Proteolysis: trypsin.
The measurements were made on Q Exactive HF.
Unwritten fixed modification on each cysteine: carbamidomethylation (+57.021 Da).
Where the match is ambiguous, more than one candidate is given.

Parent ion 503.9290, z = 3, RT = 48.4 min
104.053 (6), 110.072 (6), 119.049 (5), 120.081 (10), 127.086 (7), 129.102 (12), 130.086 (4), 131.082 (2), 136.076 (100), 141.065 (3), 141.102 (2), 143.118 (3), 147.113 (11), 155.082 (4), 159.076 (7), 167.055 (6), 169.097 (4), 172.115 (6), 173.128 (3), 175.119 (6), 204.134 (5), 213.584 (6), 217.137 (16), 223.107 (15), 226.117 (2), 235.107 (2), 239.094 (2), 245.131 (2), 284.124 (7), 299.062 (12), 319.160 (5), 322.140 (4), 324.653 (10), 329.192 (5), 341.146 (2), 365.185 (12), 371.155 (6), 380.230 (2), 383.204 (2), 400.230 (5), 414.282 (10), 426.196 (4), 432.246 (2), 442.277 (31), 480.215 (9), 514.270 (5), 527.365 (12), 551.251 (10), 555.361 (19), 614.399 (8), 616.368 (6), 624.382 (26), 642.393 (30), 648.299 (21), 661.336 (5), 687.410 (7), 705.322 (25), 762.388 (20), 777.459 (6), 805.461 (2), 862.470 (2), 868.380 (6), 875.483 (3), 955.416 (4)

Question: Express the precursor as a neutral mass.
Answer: Taking the proton mass 1.00728 off the m/z and then multiplying by 3 gives 1508.765 Da.

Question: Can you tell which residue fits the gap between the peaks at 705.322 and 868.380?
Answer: The difference is 163.058, which corresponds to tyrosine (Y), residue mass 163.063.

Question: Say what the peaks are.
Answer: 147.113 is y_1, 365.185 is y_3, 480.215 is y_4, 551.251 is y_5, 648.299 is y_6, 324.653 is y_6^2, 705.322 is y_7, 868.380 is y_8, 955.416 is y_9, 329.192 is b_3, 442.277 is b_4, 555.361 is b_5, 642.393 is b_6, 805.461 is b_7, 862.470 is b_8, 129.102 is y_1-18, 130.086 is y_1-17, 624.382 is b_6-18, 414.282 is a_4, 527.365 is a_5, 614.399 is a_6, 777.459 is a_7, 127.086 is int. GP-28, 141.102 is int. PA-28, 155.082 is int. GP, 169.097 is int. PA, 226.117 is int. GPA, 284.124 is int. PAD, 341.146 is int. GPAD, 371.155 is int. PADS, 104.053 is imm. M, 136.076 is imm. Y

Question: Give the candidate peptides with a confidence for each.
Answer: RATLLSYGPADSMK
Probability: 99%
Next best: none in contention
Likely interfering peptide: TGYALAIDGK, 2+, precursor 504.77. Ions: 159.076 is b_2, 204.134 is y_2, 319.160 is y_3, 322.140 is b_3, 432.246 is y_4, 616.368 is y_6